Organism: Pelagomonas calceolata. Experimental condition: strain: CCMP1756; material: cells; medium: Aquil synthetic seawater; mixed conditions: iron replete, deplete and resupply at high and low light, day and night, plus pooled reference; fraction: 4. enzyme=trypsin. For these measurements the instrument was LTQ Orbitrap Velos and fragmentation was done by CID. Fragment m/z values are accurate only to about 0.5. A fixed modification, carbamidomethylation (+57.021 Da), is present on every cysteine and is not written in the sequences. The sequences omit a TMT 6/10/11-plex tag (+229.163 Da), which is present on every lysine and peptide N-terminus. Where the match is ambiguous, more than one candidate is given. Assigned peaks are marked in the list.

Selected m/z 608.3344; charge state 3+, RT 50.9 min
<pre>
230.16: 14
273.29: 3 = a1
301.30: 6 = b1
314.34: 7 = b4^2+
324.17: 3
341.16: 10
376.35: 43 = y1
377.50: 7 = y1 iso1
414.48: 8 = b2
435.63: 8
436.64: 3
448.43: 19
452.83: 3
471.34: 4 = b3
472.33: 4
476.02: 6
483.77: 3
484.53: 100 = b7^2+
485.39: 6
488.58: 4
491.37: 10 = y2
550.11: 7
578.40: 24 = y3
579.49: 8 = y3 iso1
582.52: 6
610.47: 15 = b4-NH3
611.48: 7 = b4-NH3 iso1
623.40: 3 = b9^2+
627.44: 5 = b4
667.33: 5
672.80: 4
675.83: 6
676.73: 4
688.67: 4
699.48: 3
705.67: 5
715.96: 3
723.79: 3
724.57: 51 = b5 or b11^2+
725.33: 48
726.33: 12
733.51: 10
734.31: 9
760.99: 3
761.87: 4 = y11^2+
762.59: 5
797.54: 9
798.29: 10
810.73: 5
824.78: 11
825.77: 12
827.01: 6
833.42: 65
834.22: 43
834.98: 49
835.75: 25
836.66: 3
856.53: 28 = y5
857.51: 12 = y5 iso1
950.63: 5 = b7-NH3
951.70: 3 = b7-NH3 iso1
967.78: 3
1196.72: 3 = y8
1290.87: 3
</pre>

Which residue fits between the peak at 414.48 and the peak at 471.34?
Gap 56.86: glycine (G), residue mass 57.02.

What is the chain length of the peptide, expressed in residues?
12 residues.

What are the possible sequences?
{"ALGRPQDMFSDK": "secure"}

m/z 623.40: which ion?
The peak at m/z 623.40 belongs to b9^2+, i.e. the first 9 residues (ALGRPQDMF), charge 2+.

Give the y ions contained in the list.
y1, y2, y3, y5, y8 and y11.